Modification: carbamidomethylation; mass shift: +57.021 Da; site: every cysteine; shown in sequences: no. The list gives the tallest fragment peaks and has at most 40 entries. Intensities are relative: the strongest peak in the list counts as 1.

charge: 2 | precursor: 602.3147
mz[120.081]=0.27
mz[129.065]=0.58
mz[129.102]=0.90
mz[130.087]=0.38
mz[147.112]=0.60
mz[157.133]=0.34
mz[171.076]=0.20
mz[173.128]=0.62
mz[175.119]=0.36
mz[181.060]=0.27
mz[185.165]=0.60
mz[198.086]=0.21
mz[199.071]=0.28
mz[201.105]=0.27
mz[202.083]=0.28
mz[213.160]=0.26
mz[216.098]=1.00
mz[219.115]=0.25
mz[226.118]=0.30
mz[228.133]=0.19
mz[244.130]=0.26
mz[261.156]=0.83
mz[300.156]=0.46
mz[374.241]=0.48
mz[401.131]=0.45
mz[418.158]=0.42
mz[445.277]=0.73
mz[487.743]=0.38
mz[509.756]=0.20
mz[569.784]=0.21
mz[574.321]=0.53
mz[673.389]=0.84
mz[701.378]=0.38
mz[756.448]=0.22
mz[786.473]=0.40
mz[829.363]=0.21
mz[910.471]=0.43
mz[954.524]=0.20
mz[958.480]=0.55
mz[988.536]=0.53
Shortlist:
- TNSDIVEALNK (0.99)
Formula: C50H86N14O20
Monoisotopic mass: 1202.6143 Da
Error: +0.5 ppm
Cleavages seen: 8 of 10
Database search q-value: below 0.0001
Precursor neutral mass: 1202.615 Da
Peak assignments: 147.112 is y1, 261.156 is y2, 374.241 is y3, 445.277 is y4, 574.321 is y5, 673.389 is y6, 786.473 is y7, 988.536 is y9, 216.098 is b2, 418.158 is b4, 129.102 is y1-18, 130.087 is y1-17, 244.130 is y2-17, 198.086 is b2-18, 199.071 is b2-17, 401.131 is b4-17, 185.165 is int. IV-28, 202.083 is int. NS, 213.160 is int. IV, 228.133 is int. LN, 300.156 is int. VEA

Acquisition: Organism(s): Homo sapiens. Recorded for this sample: strain: OSU-CLL; material: cells; treatment: alkyne-tagged analog 19; time: 2 h; extract: click-chemistry biotin azide streptavidin pull-down, tryptic digest. Digestion protease: trypsin. Spectra were recorded on Orbitrap Fusion Lumos using HCD fragmentation.